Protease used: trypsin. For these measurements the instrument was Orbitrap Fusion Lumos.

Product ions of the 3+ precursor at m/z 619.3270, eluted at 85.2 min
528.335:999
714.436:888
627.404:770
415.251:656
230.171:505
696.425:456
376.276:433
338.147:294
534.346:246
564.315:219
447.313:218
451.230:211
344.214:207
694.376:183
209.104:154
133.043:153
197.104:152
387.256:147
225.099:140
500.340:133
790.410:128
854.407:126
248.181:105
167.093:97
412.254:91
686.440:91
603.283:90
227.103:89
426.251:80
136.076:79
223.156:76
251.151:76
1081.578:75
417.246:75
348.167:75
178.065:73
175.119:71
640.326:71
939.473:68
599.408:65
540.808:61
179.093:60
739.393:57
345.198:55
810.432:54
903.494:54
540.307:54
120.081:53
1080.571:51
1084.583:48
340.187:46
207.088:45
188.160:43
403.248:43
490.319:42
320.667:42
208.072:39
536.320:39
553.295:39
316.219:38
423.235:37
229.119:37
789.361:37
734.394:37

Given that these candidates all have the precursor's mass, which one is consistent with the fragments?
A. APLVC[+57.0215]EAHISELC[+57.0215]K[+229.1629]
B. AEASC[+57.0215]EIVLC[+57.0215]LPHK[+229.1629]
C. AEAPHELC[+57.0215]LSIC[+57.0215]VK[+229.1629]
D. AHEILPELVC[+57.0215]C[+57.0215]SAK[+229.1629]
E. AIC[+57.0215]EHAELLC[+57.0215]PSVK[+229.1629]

Pick D, AHEILPELVC[+57.0215]C[+57.0215]SAK[+229.1629].

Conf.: confident, 99%
Marked peaks: {"133.043": "imm. C(cam)", "209.104": "b2", "230.171": "tag ion", "338.147": "b3", "340.187": "internal LPE", "376.276": "y1", "423.235": "a4", "447.313": "y2", "451.230": "b4", "534.346": "y3", "536.320": "a5", "564.315": "b5", "694.376": "y4", "790.410": "b7", "854.407": "y5", "903.494": "b8"}